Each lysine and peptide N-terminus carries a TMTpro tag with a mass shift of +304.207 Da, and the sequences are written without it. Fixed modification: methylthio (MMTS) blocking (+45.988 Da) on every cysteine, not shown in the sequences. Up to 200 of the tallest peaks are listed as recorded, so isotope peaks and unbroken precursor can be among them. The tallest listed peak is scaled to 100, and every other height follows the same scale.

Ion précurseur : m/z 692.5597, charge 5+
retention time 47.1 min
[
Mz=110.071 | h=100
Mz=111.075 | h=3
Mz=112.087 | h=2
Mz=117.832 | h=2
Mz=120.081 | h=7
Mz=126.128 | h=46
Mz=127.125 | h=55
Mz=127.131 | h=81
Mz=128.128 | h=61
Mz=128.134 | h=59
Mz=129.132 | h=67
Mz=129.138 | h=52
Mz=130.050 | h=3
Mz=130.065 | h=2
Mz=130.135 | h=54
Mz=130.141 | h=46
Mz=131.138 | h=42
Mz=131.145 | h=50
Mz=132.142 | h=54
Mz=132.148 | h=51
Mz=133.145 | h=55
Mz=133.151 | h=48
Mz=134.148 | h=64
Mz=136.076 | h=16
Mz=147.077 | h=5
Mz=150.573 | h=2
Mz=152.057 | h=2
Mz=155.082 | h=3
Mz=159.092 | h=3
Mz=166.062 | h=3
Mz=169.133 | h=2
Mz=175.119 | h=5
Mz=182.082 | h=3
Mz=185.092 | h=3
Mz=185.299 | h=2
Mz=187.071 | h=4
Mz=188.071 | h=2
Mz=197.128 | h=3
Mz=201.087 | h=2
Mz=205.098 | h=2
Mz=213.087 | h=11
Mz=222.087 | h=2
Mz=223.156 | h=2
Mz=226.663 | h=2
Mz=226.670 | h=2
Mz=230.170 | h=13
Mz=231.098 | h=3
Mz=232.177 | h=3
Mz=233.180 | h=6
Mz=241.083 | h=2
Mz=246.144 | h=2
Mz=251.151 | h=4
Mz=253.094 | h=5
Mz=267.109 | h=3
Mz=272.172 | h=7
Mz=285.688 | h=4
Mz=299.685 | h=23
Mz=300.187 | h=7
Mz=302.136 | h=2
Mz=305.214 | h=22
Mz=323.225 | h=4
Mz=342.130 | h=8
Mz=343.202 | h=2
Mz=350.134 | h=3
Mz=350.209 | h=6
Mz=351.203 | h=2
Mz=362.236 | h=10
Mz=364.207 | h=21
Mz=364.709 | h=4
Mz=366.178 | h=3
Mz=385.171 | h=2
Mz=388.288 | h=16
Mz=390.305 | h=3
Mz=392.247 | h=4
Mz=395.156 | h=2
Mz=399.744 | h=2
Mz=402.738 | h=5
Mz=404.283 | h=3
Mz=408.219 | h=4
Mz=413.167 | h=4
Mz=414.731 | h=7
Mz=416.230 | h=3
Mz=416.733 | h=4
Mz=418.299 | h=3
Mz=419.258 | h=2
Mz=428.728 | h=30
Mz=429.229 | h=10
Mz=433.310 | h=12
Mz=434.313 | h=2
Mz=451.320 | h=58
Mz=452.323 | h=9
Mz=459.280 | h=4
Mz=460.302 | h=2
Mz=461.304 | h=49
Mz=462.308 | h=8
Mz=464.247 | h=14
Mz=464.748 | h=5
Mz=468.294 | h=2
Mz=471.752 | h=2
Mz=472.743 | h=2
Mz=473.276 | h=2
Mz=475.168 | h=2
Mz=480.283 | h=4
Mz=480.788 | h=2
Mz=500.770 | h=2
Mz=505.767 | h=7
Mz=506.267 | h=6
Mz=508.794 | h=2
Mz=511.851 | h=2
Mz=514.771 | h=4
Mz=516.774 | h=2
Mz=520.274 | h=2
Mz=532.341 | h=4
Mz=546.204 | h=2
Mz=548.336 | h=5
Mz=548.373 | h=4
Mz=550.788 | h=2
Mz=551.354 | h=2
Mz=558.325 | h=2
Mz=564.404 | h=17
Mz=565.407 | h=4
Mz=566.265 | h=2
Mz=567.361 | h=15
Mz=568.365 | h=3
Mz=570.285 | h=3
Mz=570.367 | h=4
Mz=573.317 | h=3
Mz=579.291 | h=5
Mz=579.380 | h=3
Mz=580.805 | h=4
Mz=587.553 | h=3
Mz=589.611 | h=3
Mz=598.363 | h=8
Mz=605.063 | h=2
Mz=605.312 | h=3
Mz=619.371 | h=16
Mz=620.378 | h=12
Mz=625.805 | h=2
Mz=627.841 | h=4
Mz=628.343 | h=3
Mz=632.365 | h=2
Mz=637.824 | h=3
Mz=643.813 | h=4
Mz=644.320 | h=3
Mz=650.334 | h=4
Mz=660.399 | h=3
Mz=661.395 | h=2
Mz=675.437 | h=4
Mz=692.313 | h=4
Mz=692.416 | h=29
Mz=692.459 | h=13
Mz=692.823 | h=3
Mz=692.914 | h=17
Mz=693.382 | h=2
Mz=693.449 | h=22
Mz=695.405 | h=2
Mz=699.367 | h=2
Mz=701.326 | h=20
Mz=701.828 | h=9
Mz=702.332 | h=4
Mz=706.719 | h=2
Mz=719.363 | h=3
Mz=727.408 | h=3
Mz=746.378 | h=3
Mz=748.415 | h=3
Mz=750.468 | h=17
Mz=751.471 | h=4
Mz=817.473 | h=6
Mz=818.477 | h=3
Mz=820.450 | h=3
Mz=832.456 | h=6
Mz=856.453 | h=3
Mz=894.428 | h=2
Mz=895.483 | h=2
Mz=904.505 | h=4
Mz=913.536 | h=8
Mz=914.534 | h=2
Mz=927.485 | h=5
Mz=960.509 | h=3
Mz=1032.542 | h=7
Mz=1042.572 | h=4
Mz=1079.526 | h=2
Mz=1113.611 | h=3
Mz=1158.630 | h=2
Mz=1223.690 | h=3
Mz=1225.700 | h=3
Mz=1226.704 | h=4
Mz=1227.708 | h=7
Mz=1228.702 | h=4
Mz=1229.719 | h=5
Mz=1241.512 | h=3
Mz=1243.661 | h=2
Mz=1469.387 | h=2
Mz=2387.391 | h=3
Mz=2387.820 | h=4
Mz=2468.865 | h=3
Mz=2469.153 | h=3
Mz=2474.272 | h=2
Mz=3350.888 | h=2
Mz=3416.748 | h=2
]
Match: GVHEEATEEDIHDKFAEYGEIK, probability 99%
Modified residues: only the fixed ones | Calculated mass: 3457.7823 Da | Error: -5.8 ppm | Share of listed intensity explained: 75% | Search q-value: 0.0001 | Organism: Homo sapiens | Measured neutral mass: 3457.762 Da
Assignments:
110.071 → imm. H
111.075 → imm. H M+1
120.081 → imm. F
126.128 → tag reporter
127.125 → tag reporter
127.131 → tag reporter
128.128 → tag reporter
128.134 → tag reporter
129.132 → tag reporter
129.138 → tag reporter
130.135 → tag reporter
130.141 → tag reporter
131.138 → tag reporter
131.145 → tag reporter
132.142 → tag reporter
132.148 → tag reporter
133.145 → tag reporter
133.151 → tag reporter
134.148 → tag reporter
136.076 → imm. Y
187.071 → int. GE
201.087 → int. EA
213.087 → int. TE-H2O
223.156 → int. IH-CO
231.098 → int. TE
251.151 → int. IH
253.094 → int. HD
267.109 → int. HE
299.685 → b3++
300.187 → b3++ M+1
302.136 → int. EAT
305.214 → cleaved tag
350.134 → int. EYG
362.236 → b1
364.207 → b4++
364.709 → b4++ M+1
366.178 → int. VHE
428.728 → b5++
429.229 → b5++ M+1
433.310 → a2
434.313 → a2 M+1
451.320 → y1
452.323 → y1 M+1
461.304 → b2
462.308 → b2 M+1
464.247 → b6++
464.748 → b6++ M+1
475.168 → int. TEED
505.767 → b7-H2O++
506.267 → b7-H2O++ M+1
514.771 → b7++
548.336 → int. DK
564.404 → y2
565.407 → y2 M+1
570.285 → b8-H2O++
570.367 → a3
579.291 → b8++
589.611 → b13+++
598.363 → b3
643.813 → b9++
644.320 → b9++ M+1
675.437 → y3-H2O
695.405 → int. DKF
701.326 → b10++
701.828 → b10++ M+1
702.332 → b10++ M+2
727.408 → b4
750.468 → y4
751.471 → y4 M+1
856.453 → b5
904.505 → y10++
913.536 → y5
914.534 → y5 M+1
927.485 → b6
1042.572 → y6
1113.611 → y7
1243.661 → y8-NH3

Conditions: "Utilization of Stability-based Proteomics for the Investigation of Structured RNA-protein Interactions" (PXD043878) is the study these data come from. Sample species: Homo sapiens. The sample: strain: LNCaP; material: nuclear lysate. The enzyme used for digestion was trypsin. Which instrument and fragmentation? Orbitrap Exploris 480 and HCD.